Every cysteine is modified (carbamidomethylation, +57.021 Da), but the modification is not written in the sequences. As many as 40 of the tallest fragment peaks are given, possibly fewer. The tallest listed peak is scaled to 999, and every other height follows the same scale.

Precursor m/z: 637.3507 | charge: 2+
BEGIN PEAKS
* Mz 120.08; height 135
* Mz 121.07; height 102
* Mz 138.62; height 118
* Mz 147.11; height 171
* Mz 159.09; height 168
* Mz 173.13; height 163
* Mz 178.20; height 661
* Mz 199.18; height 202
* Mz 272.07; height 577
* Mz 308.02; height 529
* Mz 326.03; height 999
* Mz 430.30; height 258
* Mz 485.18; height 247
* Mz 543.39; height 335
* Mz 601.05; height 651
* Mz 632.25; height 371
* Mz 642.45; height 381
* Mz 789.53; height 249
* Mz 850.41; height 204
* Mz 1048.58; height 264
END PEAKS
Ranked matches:
1. (pyro)-QCVNFVIGLLK [99%]
Modifications: cyclisation to pyroglutamate on the N-terminus | Chemical formula: C59H96N14O15S | Precursor mass error: -2.5 ppm | Cleavages seen: 6 of 10 | Protein: Peroxisome biogenesis factor 2 (PEX2, P28328) | Neutral mass: 1272.687 Da | Stretches of unproven order: Q1-C2, V3-N4, G8-L10
Assignments:
- 147.11: y1 +K
- 430.30: y4 +GLL
- 543.39: y5 +I
- 642.45: y6 +V
- 789.53: y7 +F
- 272.07: b2 +(pyro)-QC
- 485.18: b4 +VN
- 632.25: b5 +F
- 120.08: immonium F

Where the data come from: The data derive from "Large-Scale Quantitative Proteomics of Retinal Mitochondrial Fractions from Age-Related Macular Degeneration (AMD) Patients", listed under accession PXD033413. The sample was prepared from Homo sapiens. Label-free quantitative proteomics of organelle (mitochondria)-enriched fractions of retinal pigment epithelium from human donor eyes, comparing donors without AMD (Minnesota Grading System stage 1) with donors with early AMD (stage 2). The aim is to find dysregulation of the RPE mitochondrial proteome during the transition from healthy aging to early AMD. The sample: material: retinal pigment epithelium, organelle-enriched fraction; clinical group: no AMD (Minnesota Grading System stage 1). The digesting enzyme was trypsin. Which instrument? Orbitrap Fusion Lumos.